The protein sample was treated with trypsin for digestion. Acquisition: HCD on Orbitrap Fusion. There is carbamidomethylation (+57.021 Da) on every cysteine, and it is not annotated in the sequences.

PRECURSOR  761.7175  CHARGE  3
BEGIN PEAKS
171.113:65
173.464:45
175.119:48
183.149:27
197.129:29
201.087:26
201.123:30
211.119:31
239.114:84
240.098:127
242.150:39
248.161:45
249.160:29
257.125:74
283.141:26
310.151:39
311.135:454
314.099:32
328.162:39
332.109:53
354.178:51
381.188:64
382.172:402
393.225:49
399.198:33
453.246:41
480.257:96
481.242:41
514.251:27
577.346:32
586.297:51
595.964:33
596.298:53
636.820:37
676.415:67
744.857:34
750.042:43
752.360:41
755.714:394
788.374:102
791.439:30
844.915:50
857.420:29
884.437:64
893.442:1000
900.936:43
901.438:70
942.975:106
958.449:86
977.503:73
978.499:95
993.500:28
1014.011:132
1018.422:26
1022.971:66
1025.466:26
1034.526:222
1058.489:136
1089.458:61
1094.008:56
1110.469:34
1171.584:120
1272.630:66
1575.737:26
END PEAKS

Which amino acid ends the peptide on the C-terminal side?
R = arginine.

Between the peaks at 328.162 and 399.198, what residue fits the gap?
gap=71.036; residue=alanine (A); residue mass=71.037

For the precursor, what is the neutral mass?
By the relation M = (m/z − 1.00728) × 3, M is 2282.131 Da.

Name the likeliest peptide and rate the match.
QQAAVPLSSETHGGEDVAIFAR
Est. probability: 99%
Other contenders: none close

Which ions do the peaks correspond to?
[(171.113, "internal-AV"), (175.119, "y1+"), (197.129, "internal-VP"), (201.123, "internal-LS"), (239.114, "b2-H2O+"), (240.098, "b2-NH3+"), (242.150, "internal-AAV"), (257.125, "b2+"), (310.151, "b3-H2O+"), (311.135, "b3-NH3+"), (328.162, "b3+"), (381.188, "b4-H2O+"), (382.172, "b4-NH3+"), (393.225, "y3+"), (399.198, "b4+"), (480.257, "b5-H2O+"), (481.242, "b5-NH3+"), (514.251, "internal-PLSSE"), (577.346, "y5+"), (586.297, "y11++"), (636.820, "y12++"), (676.415, "y6+"), (744.857, "y14++"), (755.714, "precursor-H2O+++"), (788.374, "y15++"), (791.439, "y7+"), (844.915, "y16++"), (884.437, "y17-H2O++"), (893.442, "y17++"), (942.975, "y18++"), (977.503, "y9+"), (978.499, "y19++"), (993.500, "b10-H2O+"), (1014.011, "y20++"), (1034.526, "y10+"), (1171.584, "y11+"), (1272.630, "y12+"), (1575.737, "y15+")]